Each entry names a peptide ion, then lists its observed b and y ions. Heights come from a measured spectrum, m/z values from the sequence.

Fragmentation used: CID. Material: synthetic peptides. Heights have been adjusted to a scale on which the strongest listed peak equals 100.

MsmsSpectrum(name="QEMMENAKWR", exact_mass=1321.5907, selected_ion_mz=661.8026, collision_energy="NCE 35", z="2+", mz=[258.108,337.690,361.198,389.149,402.212,467.732,489.293,520.189,533.252,560.330,597.773,674.373,763.275,803.416,834.312,934.456,962.407,1065.497,1148.486,1194.539], I=[21,3,67,27,10,8,42,12,100,26,39,70,6,53,10,53,11,56,17,6], annotation=["b2","y5++","y2","b3","y6++","y7++","y3","b4","y8++","y4","y9++","y5","b6","y6","b7","y7","b8","y8","b9","y9"])

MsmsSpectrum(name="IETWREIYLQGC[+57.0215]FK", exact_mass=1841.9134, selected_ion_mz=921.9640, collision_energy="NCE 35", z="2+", mz=[294.181,344.182,454.212,458.223,464.748,511.233,530.261,546.280,579.287,602.822,639.292,657.337,666.851,686.362,695.362,750.377,752.376,775.377,800.901,815.405,848.911,865.422,915.439,928.489,1028.523,1091.552,1157.566,1204.636,1313.667,1332.695,1389.716,1499.746,1549.747,1600.794,1696.815], I=[10,2,13,1,1,54,2,2,1,2,23,4,4,17,3,7,47,4,100,35,3,11,38,18,13,66,14,70,4,74,16,2,18,3,11], annotation=["y2","b3","y3","y7++","b7++","y4","b4","b8++","y9++","b9++","y5","y10++","b10++","b5","b11++","y11++","y6","b12++","y12++","b6","b13++","y13++","y7","b7","y8","b8","y9","b9","y10","b10","b11","y11","b12","y12","b13"])

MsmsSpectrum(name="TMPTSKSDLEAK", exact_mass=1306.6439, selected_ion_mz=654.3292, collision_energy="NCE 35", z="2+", mz=[218.150,233.095,330.148,347.193,367.181,395.719,431.196,439.235,460.277,481.237,489.759,518.228,538.285,545.758,575.304,581.276,603.805,662.336,733.355,790.430,848.382,877.463,961.466,978.510,1075.563,1090.509,1161.546,1206.604], I=[3,1,1,1,1,1,1,1,4,1,1,1,100,1,1,1,2,2,1,2,3,3,1,2,16,4,1,1], annotation=["y2","b2","b3","y3","b7++","y7++","b4","y8++","y4","b9++","y9++","b5","y10++","b10++","y5","b11++","y11++","y6","b7","y7","b8","y8","b9","y9","y10","b10","b11","y11"])

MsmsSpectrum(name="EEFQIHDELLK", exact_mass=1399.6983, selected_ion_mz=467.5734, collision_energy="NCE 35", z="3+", mz=[130.602,147.113,187.144,259.092,260.197,309.179,373.281,377.708,406.161,434.250,450.198,498.280,502.324,514.720,534.219,571.814,617.350,627.804,636.335,647.304,754.409,784.362,867.493,1141.516,1142.620], I=[1,1,1,1,1,1,2,23,1,89,10,66,1,1,1,100,2,1,1,1,1,1,1,1,1], annotation=["y2++","y1","y3++","b2","y2","y5++","y3","y6++","b3","y7++","b7++","y8++","y4","b8++","b4","y9++","y5","b10++","y10++","b5","y6","b6","y7","b9","y9"])

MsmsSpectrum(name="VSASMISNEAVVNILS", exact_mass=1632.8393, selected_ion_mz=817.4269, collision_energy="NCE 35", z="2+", mz=[258.145,332.218,345.177,446.261,476.217,545.329,589.301,644.398,676.333,715.435,790.376,844.477,919.419,958.520,990.456,1045.552,1089.525,1158.636,1188.593,1289.677,1302.636,1376.709,1415.720], I=[1,6,2,41,4,27,28,16,8,20,38,7,11,5,15,40,40,6,100,1,17,1,23], annotation=["b3","y3","b4","y4","b5","y5","b6","y6","b7","y7","b8","y8","b9","y9","b10","y10","b11","y11","b12","y12","b13","y13","b14"])

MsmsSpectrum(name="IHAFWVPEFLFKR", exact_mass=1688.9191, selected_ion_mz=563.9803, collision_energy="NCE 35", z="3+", mz=[175.119,225.645,235.132,251.150,282.187,303.214,322.187,328.171,355.721,377.705,420.242,426.232,450.282,468.769,469.256,518.303,564.287,611.343,620.829,655.335,684.877,694.364,710.435,720.395,754.404,758.411,788.925,839.477,851.456,936.530,980.499,1035.599,1127.567,1221.678,1240.651,1387.720], I=[5,1,1,16,1,1,5,1,8,1,1,1,7,35,16,5,1,8,1,7,19,1,10,100,16,3,3,3,1,25,3,2,1,1,1,1], annotation=["y1","y3++","b4++","b2","y4++","y2","b3","b5++","y5++","b6++","y6++","b7++","y3","y7++","b4","y8++","b9++","y9++","b10++","b5","y10++","b11++","y5","y11++","b6","b12++","y12++","y6","b7","y7","b8","y8","b9","y9","b10","b11"])